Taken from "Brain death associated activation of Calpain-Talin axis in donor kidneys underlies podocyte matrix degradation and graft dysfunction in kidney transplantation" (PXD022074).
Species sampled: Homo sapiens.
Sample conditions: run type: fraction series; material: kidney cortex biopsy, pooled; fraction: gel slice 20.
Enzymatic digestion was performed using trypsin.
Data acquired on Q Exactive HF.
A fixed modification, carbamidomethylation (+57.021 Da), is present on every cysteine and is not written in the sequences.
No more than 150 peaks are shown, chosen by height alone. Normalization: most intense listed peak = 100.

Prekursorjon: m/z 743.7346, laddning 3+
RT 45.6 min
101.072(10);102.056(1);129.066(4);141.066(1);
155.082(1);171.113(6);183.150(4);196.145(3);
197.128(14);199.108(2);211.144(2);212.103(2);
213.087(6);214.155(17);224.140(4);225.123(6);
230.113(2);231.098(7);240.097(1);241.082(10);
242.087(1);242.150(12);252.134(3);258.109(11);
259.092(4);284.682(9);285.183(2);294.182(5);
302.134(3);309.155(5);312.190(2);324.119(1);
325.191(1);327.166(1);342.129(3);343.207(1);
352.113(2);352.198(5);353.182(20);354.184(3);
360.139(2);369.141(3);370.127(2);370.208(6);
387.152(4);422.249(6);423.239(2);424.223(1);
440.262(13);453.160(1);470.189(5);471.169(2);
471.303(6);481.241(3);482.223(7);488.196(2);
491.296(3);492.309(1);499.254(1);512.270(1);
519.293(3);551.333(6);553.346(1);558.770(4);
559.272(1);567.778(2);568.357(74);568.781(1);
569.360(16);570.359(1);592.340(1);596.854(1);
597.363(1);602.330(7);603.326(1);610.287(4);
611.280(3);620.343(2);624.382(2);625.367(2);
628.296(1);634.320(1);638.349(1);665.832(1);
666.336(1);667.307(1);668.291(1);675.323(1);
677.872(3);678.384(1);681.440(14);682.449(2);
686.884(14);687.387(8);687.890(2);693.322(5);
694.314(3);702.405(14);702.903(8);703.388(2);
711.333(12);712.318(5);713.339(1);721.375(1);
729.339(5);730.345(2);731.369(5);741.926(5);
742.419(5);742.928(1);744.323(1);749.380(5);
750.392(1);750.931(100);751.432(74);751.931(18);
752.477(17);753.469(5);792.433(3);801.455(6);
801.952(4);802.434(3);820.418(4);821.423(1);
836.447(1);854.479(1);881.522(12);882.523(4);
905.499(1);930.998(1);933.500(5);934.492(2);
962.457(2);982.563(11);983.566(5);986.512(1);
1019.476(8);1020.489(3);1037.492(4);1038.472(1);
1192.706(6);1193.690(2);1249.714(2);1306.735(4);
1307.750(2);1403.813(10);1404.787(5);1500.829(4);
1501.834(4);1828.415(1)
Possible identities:
1. QLQEETPPGGPLTEALPPARK	99%
Monoisotopic mass: 2228.1801 Da
Error: +0.8 ppm
Explained intensity: 77%
Bond coverage: 15 of 20
Protein's organism: Homo sapiens
Neutral mass: 2228.182 Da
Residues whose order the peaks leave open: Q1-L2, P11-L12, P18-K21
Ions assigned: a1 = 101.072, immonium E = 102.056, int PG = 155.082, int TP-CO = 171.113, int PL-CO = 183.150, int TP = 199.108, int PL = 211.144, int PGG = 212.103, int ET-H2O = 213.087, a2 = 214.155, b2-H2O = 224.140, b2-NH3 = 225.123, int QE-CO = 230.113, int ET = 231.098, int QE-H2O = 240.097, int EE-H2O = 241.082, int EE-H2O isotope = 242.087, b2 = 242.150, int PPG = 252.134, int QE = 258.109, int EE = 259.092, y5++ = 284.682, y5++ isotope = 285.183, int PLT-H2O = 294.182, int TEA = 302.134, int PPGG = 309.155, int PLT = 312.190, int EET-H2O = 342.129, b3-H2O = 352.198, b3-NH3 = 353.182, b3-NH3 isotope = 354.184, int EET = 360.139, int QEE-H2O = 369.141, b3 = 370.208, int QEE = 387.152, int PPAR = 422.249, y4 = 471.303, b4-H2O = 481.241, b4-NH3 = 482.223, int QEET = 488.196, b4 = 499.254, int PLTEA = 512.270, int PPGGPL = 519.293, y5-NH3 = 551.333, y5 = 568.357, y5 isotope = 569.360, y5 2nd isotope = 570.359, y11++ = 596.854, b5-H2O = 610.287, y12++ = 625.367, b5 = 628.296, y6 = 681.440, y6 isotope = 682.449, y14++ = 702.405, y14++ isotope = 702.903, b6-H2O = 711.333, b6-NH3 = 712.318, b6 = 729.339, b6 isotope = 730.345, y15-H2O++ = 741.926, y15++ = 750.931, y15++ isotope = 751.432, y15++ 2nd isotope = 751.931, y7 = 752.477, y16++ = 801.455, y16++ isotope = 801.952, y8 = 881.522, y8 isotope = 882.523, b9-H2O = 962.457, y9 = 982.563, y9 isotope = 983.566, b10-H2O = 1019.476, b10-H2O isotope = 1020.489, b10 = 1037.492, y11 = 1192.706, y12 = 1249.714, y13 = 1306.735, y14 = 1403.813